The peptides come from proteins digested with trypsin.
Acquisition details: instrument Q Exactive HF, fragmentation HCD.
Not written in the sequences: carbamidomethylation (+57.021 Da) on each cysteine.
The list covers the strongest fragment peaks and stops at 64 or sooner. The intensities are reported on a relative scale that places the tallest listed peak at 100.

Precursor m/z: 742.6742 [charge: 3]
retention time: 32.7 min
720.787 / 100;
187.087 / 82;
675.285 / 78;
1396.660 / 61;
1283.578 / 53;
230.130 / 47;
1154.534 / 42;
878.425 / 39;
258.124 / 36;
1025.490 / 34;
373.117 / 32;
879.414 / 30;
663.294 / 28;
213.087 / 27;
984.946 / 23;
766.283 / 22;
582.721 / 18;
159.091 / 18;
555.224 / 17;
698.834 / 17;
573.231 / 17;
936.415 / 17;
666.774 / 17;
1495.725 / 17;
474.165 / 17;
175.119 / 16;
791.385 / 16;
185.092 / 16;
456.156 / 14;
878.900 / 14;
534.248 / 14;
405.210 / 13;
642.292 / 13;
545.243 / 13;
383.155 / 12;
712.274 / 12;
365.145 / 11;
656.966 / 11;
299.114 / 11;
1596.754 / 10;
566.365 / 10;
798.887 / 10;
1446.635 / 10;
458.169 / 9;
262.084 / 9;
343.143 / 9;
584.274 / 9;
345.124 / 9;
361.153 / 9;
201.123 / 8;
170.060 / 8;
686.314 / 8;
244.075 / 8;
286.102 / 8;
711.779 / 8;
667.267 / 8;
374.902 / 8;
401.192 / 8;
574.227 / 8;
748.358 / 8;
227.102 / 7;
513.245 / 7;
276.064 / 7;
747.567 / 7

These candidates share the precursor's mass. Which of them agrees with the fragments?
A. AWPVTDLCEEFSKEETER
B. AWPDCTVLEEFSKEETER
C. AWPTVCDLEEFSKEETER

AWPDCTVLEEFSKEETER, option B.

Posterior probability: 99%
Peak annotations: 1396.660 -> y11+, 1283.578 -> y10+, 230.130 -> a2+, 1154.534 -> y9+, 878.425 -> y7+, 258.124 -> b2+, 1025.490 -> y8+, 373.117 -> int. PDC, 663.294 -> y5+, 213.087 -> int. PD, 984.946 -> y16++, 159.091 -> imm. W, 698.834 -> y11++, 573.231 -> int. PDCTV, 936.415 -> y15++, 1495.725 -> y12+, 474.165 -> int. PDCT, 175.119 -> y1+, 791.385 -> y6+, 185.092 -> int. PD-CO, 878.900 -> y14++, 534.248 -> y4+, 405.210 -> y3+, 642.292 -> y10++, 656.966 -> y16+++, 1596.754 -> y13+, 798.887 -> y13++, 262.084 -> int. CT, 343.143 -> int. CTV-H2O, 361.153 -> int. CTV, 201.123 -> int. TV, 686.314 -> int. PDCTVL, 244.075 -> int. CT-H2O, 748.358 -> y12++, 513.245 -> y8++, 276.064 -> int. DC